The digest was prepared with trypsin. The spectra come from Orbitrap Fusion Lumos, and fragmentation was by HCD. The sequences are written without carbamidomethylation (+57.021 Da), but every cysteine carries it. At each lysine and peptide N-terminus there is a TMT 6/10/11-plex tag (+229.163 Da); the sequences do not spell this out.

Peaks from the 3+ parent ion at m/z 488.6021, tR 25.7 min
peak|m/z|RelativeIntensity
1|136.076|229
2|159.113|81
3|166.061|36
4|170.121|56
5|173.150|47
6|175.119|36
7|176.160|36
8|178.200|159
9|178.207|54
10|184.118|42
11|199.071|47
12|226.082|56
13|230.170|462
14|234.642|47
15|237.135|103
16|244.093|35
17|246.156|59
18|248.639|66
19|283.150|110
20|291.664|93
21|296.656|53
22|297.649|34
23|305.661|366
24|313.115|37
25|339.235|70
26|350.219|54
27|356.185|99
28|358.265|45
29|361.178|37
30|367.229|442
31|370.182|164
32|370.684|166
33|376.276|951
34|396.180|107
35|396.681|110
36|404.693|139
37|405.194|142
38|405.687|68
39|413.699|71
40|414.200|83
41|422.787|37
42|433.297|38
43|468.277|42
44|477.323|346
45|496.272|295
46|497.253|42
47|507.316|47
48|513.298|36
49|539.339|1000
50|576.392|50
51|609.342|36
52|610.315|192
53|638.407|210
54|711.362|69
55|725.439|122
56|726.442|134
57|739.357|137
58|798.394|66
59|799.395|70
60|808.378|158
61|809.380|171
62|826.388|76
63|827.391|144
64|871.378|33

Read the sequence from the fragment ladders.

A neutral mass of 1462.784 Da follows from the precursor at m/z 488.6021 with charge 3+.

Take water plus a proton (19.018) as the start and read the y series from the C-terminus:
y1 376.276: +357.258 = K(+229.16)
y2 539.339: +163.063 = Y
y3 638.407: +99.068 = V
y4 725.439: +87.032 = S
Remainder from the last y ion to MH+: 738.35 = residues left unassigned

We read the b series from the N-terminus, starting from a proton (1.007):
b1 367.229: +366.222 = H with the terminal +229.16
b2 496.272: +129.043 = E
b3 610.315: +114.043 = N
b4 739.357: +129.042 = E
b5 826.388: +87.031 = S
Taking water and the last b ion from MH+ leaves 619.39 = residues left unassigned

It matches HENESVYK, which is 1462.782 Da by calculation.

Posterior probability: 99%
Annotation: imm Y at 136.08, b(1)++ at 184.12, int. EN-H2O at 226.08, cleaved tag at 230.17, int. EN at 244.09, b(2)++ at 248.64, b(3)-H2O++ at 296.66, b(3)++ at 305.66, a(1) at 339.24, y(1)-H2O at 358.27, b(4)-H2O++ at 361.18, b(1) at 367.23, b(4)++ at 370.18, y(1) at 376.28, b(5)-H2O++ at 404.69, b(5)-H2O++ iso1 at 405.19, b(5)++ at 413.70, a(2) at 468.28, b(2) at 496.27, y(2) at 539.34, b(3) at 610.32, y(3) at 638.41, a(4) at 711.36, y(4) at 725.44, b(4) at 739.36, a(5) at 798.39, b(5)-H2O at 808.38, b(5) at 826.39